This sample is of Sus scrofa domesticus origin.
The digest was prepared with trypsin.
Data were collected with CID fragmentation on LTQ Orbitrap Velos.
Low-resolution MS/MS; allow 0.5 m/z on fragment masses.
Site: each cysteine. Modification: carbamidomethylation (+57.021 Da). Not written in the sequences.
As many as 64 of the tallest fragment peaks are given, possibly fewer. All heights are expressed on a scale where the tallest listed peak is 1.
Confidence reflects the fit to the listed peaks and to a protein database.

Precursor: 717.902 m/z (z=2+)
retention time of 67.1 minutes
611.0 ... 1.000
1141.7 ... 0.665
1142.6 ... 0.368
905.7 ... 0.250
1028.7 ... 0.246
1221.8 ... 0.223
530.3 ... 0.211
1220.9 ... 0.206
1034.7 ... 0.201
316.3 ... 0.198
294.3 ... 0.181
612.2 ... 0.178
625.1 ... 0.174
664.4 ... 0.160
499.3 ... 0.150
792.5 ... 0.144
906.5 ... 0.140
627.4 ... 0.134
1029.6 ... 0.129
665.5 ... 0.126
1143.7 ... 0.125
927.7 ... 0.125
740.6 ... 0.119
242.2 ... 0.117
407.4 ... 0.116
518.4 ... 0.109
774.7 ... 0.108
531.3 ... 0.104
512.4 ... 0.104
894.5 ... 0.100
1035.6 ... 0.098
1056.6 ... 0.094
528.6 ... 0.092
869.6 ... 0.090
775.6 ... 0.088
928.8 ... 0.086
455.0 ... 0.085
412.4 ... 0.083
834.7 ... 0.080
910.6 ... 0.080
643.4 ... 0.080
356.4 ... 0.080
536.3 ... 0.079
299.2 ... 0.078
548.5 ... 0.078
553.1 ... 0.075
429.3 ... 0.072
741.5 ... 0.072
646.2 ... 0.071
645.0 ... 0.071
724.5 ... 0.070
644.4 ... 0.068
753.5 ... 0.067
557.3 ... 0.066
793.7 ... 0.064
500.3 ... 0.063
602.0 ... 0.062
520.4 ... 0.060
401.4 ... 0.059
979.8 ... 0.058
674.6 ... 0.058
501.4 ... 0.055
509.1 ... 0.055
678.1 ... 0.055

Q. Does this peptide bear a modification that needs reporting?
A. None to report.

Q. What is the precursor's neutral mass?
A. Evaluating 2 × (m/z − 1.00728) gives 1433.789 Da.

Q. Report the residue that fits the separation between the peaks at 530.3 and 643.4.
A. gap=113.1; residue=leucine or isoleucine (L/I); residue mass=113.1

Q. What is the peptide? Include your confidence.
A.
  TLWEIQKELKF: near certain

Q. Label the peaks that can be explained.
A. {"294.3": "y2", "407.4": "y3", "536.3": "y4", "664.4": "y5", "792.5": "y6", "905.7": "y7", "1034.7": "y8", "611.0": "y9(2+)", "401.4": "b3", "530.3": "b4", "643.4": "b5", "1028.7": "b8", "1141.7": "b9", "602.0": "y9-18(2+)", "512.4": "b4-18", "753.5": "b6-18", "906.5": "y7+i", "1029.6": "b8+i", "1035.6": "y8+i", "1142.6": "b9+i"}

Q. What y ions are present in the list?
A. y2, y3, y4, y5, y6, y7, y8 and y9.

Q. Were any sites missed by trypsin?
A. 2 missed, following K7 and K10.

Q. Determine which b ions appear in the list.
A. b3, b4, b5, b8 and b9.

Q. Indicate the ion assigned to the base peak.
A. m/z 611.0 is labelled y9(2+), which refers to the last 9 residues (WEIQKELKF), charge 2+.